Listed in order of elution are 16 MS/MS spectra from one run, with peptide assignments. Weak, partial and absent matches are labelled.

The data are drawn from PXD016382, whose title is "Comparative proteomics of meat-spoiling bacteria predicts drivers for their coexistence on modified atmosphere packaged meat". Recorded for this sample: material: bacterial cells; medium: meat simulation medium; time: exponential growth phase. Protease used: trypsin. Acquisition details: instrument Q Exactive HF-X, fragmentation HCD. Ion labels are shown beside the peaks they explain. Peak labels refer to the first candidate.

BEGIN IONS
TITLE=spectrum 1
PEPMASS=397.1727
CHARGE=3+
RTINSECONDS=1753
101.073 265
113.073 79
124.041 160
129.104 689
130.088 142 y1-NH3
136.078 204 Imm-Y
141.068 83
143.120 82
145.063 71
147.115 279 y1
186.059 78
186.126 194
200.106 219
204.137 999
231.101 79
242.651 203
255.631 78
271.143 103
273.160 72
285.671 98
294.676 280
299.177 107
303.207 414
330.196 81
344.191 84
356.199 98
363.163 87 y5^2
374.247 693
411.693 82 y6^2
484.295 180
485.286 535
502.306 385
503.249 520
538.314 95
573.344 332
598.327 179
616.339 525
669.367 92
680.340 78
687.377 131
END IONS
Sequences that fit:
1. GM[+15.9949]YPHYM[+15.9949]MK, long shot
2. GM[+15.9949]YPHYMM[+15.9949]K, long shot
3. GMYPHYM[+15.9949]M[+15.9949]K, long shot
From protein: Glutamine--fructose-6-phosphate aminotransferase [isomerizing] (glmS, A0A2X0QFP9)
Species: Brochothrix thermosphacta

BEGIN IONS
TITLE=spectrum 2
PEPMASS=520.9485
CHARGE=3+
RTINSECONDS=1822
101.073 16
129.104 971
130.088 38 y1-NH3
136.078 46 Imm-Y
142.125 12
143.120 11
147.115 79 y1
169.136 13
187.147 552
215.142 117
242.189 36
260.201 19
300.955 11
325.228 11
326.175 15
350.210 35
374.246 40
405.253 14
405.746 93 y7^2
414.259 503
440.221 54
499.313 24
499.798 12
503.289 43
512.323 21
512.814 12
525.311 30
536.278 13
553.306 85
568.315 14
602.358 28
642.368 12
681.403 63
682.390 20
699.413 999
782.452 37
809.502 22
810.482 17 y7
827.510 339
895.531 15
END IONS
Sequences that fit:
1. YNGEVSTIVHKGEK, toss-up

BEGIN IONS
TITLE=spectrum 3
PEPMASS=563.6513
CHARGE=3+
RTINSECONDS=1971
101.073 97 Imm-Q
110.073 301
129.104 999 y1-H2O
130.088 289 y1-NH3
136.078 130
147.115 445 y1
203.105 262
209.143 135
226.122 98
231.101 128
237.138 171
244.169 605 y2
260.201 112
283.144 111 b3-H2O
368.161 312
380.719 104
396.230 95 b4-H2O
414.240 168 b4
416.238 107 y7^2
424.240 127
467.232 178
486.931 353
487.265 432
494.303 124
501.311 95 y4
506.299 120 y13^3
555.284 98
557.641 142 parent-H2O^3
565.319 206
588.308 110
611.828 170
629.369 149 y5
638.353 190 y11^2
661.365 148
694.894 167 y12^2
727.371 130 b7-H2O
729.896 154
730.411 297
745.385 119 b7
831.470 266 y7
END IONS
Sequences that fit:
1. GDKLTETLTTQKEPK, near certain
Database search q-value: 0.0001

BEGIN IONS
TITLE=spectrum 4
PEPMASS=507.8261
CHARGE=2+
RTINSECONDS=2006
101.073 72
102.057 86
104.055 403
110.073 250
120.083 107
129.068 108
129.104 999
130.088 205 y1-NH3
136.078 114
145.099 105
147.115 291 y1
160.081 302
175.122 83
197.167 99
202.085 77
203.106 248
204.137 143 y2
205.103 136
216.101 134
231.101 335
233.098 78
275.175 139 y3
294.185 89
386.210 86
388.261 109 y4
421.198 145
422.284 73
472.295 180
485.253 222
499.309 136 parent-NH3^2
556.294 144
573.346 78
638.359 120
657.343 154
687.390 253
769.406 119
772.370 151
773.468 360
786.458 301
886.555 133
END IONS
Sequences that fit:
1. KISNAILAGK, very likely
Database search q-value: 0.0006

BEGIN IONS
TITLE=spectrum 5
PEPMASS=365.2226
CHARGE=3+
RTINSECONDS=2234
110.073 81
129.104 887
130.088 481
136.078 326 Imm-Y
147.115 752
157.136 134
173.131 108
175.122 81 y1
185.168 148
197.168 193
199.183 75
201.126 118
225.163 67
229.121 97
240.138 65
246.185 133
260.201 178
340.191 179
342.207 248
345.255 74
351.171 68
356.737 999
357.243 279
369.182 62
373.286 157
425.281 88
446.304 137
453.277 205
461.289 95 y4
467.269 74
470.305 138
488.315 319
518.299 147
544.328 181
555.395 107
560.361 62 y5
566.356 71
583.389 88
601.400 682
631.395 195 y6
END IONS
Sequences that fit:
1. YSLVAVASKR, likely

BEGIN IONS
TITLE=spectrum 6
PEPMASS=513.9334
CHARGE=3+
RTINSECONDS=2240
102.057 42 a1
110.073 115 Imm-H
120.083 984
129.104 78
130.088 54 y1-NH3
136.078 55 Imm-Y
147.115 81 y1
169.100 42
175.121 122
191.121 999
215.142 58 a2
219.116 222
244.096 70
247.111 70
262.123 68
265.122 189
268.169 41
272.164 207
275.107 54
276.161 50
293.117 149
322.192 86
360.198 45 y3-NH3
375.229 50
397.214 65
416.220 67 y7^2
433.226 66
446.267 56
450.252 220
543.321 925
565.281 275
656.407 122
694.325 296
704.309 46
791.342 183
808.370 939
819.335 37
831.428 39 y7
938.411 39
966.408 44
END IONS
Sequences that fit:
1. EIHSLEPGHYMVK, toss-up

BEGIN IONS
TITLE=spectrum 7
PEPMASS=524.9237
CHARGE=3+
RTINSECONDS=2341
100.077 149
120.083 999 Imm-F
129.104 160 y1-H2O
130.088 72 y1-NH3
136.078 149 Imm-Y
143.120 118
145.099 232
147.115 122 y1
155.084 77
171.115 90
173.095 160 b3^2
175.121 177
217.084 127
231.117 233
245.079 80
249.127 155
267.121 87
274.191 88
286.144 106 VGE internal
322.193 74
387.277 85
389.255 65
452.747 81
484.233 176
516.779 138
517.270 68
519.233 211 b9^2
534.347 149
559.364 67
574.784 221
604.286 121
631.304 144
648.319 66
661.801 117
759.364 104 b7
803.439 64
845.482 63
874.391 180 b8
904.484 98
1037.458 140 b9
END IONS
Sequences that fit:
1. KDTVGEEDYEIFK, very likely
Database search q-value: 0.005
From protein: Lysine--tRNA ligase (lysS, A0A5F0MW90)
Species: Carnobacterium divergens

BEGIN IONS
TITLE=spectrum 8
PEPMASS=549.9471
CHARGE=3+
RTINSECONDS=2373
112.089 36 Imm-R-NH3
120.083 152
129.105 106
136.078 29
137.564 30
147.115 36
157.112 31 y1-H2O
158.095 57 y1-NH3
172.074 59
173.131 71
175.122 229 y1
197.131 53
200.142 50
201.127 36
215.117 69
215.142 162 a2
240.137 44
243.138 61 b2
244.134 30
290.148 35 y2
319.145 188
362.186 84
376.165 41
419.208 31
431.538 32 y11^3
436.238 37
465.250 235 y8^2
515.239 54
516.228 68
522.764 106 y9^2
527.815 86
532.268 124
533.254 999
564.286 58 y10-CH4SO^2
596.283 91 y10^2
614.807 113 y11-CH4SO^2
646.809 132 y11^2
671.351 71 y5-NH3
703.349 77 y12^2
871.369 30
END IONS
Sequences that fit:
1. ELLTM[+15.9949]DGPSLREDR, near certain
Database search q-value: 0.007
From protein: Acetyl-coenzyme A carboxylase carboxyl transferase subunit alpha (accA, A0A1D2LE85)
Species: Brochothrix thermosphacta

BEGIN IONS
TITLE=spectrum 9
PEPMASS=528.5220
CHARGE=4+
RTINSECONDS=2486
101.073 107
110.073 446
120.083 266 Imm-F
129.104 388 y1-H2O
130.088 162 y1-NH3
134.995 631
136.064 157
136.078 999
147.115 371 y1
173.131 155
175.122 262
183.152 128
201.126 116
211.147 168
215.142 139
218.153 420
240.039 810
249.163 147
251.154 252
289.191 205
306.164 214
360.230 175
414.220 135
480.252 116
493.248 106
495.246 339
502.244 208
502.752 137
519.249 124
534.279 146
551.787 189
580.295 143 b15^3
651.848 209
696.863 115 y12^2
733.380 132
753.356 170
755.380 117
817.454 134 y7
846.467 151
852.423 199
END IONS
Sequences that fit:
1. RNM[+15.9949]TSLDFAEITTNKPEK, very likely
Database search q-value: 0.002
From protein: Large ribosomal subunit protein uL2 (rplB, A0A1D2JV97)
Species: Brochothrix thermosphacta

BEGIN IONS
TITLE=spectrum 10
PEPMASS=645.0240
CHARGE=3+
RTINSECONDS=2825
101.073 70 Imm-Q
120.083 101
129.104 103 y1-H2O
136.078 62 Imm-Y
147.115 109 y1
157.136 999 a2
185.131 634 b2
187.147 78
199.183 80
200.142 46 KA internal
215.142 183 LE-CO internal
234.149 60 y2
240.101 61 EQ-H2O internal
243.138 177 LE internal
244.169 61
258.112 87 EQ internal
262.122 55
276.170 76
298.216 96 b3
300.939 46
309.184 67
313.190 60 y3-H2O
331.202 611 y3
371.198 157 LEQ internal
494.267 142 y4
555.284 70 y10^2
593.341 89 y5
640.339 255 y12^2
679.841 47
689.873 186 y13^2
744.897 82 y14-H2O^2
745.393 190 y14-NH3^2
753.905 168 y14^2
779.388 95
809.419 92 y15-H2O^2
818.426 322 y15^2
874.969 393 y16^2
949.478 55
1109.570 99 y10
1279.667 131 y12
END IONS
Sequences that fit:
1. ALLEQVGLSDKADVYPSK, near certain
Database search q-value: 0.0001
From protein: Amino acid ABC transporter ATP-binding protein (artR, A0A1D2KPF1)
Species: Brochothrix thermosphacta

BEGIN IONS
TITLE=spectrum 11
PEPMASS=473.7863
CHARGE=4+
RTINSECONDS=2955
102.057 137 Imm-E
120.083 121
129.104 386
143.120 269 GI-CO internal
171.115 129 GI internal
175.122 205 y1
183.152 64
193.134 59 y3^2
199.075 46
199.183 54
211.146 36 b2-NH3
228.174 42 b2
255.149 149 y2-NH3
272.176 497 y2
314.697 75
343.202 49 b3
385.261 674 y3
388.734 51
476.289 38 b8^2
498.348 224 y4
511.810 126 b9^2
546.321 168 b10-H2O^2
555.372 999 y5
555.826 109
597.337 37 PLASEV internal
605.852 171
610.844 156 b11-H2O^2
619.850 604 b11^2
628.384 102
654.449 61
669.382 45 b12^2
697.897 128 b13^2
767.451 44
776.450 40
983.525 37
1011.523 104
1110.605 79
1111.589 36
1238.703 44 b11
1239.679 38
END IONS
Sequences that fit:
1. KVDEIRPLASEVGILPR, near certain
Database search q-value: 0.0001
From protein: Polyribonucleotide nucleotidyltransferase (pnp, A0A1D2KHP7)
Species: Brochothrix thermosphacta

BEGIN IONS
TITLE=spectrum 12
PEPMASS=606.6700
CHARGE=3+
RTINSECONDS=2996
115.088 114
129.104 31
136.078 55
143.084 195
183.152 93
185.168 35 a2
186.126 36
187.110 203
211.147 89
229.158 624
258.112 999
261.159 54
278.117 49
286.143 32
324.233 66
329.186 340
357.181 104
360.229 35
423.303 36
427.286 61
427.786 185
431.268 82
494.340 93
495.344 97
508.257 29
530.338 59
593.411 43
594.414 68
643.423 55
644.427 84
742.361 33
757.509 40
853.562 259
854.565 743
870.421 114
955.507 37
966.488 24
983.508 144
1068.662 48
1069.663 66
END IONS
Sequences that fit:
1. VIIETC[+57.0215]LLTDEEKVR, toss-up

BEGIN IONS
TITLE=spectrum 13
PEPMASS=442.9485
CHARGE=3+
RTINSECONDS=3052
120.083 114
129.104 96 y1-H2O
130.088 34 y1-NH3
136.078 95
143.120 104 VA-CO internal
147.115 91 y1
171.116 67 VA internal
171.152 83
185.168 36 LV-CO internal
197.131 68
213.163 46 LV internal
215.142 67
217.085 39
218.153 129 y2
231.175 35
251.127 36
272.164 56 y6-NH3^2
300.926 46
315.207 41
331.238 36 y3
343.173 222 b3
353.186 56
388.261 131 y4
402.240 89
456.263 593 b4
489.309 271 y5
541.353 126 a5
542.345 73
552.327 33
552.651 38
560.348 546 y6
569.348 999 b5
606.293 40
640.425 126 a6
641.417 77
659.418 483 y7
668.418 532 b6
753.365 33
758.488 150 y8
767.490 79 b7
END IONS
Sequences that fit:
1. RADILVVATGLAK, near certain
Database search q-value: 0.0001
From protein: Bifunctional protein FolD (folD, A0A1D2L758)
Species: Brochothrix thermosphacta

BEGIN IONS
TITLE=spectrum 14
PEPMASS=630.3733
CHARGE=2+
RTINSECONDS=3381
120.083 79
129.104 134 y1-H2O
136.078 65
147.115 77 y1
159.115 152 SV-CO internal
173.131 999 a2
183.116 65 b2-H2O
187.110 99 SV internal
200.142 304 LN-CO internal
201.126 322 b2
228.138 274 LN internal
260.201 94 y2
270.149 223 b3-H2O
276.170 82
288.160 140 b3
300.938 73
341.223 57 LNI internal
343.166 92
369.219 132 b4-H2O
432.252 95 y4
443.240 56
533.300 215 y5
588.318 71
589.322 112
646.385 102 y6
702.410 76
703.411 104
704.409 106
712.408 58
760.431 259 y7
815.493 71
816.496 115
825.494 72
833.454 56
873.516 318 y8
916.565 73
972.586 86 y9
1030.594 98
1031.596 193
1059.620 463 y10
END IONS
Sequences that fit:
1. SISVLNITGDLK, near certain
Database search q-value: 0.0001

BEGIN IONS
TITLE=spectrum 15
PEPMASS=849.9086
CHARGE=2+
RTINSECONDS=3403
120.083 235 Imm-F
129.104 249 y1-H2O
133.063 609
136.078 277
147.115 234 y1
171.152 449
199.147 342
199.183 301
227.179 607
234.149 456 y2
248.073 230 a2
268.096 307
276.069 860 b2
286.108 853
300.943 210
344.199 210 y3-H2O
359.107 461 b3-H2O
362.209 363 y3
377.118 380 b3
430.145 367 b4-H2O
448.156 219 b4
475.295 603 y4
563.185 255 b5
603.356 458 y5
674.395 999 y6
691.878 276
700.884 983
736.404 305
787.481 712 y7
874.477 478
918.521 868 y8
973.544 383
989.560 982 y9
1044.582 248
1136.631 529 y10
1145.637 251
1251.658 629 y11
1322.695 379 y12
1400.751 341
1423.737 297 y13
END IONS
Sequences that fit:
1. DC[+57.0215]TADFAMLAQLQSK, near certain
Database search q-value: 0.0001
From protein: 4-hydroxy-tetrahydrodipicolinate synthase (dapA, A0A2X0RXX7)
Species: Brochothrix thermosphacta
Another precursor seems to contribute: LLAPGTTAVTELVEQR [z=2] - 227.179 is b2; 874.477 is y7; 973.544 is y8; 1044.582 is y9; 1145.637 is y10; 1400.751 is y13

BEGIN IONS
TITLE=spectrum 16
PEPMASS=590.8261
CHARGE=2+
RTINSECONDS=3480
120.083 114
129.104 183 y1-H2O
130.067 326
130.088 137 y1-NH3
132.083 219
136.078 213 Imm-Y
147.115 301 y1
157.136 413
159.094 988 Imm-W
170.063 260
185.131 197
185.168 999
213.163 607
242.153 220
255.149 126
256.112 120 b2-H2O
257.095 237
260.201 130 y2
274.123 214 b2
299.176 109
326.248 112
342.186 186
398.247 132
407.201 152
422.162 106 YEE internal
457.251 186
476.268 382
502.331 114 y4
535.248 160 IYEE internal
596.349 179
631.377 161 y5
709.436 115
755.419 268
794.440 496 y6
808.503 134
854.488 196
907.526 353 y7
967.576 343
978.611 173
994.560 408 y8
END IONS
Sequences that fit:
1. WSIYEELIK, near certain
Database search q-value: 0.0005